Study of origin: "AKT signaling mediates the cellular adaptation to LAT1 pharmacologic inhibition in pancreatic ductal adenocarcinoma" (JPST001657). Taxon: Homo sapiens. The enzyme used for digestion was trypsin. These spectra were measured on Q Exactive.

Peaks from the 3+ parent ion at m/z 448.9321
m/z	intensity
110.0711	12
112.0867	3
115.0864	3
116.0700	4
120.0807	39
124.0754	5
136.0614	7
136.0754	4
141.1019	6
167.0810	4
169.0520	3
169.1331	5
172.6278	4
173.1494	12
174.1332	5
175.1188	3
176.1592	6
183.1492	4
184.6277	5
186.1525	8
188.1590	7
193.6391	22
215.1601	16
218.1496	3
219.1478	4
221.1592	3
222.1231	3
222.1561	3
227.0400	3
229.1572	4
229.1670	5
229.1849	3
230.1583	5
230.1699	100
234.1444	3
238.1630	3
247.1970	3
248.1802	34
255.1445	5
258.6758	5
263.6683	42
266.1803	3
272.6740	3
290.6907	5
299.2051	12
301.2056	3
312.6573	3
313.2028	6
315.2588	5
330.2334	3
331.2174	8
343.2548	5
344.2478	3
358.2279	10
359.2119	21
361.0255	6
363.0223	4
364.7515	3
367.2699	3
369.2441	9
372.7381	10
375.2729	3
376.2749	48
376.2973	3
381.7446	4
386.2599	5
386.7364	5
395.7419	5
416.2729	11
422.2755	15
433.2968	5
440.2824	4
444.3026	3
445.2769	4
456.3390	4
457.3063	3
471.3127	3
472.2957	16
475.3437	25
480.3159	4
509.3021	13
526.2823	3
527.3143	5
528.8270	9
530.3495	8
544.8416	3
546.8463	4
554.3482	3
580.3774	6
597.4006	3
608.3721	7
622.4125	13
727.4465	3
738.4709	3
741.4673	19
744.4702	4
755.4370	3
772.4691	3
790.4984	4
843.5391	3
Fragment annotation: y(1) +K[+229.1629] at 376.2749 | y(2) +V at 475.3437 | y(3) +F at 622.4125 | b(1)(2+) +[+229.1629]-R at 193.6391 | b(2) +A at 457.3063 | b(2)(2+) at 229.1572 | b(3)(2+) +S[+79.9663] at 312.6573 | y(5)-H3PO4 at 790.4984 | b(2)-NH3 at 440.2824 | b(3)-H3PO4(2+) at 263.6683 | b(4)-H3PO4(2+) at 313.2028 | b(5)-H3PO4 at 772.4691 | b(5)-H3PO4(2+) at 386.7364 | p-H3PO4(3+) at 416.2729 | immonium R-NH3 at 112.0867 | immonium F at 120.0807 | cleaved tag at 230.1699
Best match: [+229.1629]-RAS[+79.9663]VFVK[+229.1629] (0.99)
Molecular formula: C53[13C]8H104N13[15N]2O16P
Error: +0.9 ppm
Share of listed intensity explained: 40%
Bond coverage: 6 of 6
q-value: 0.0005
Residues whose order the peaks leave open: none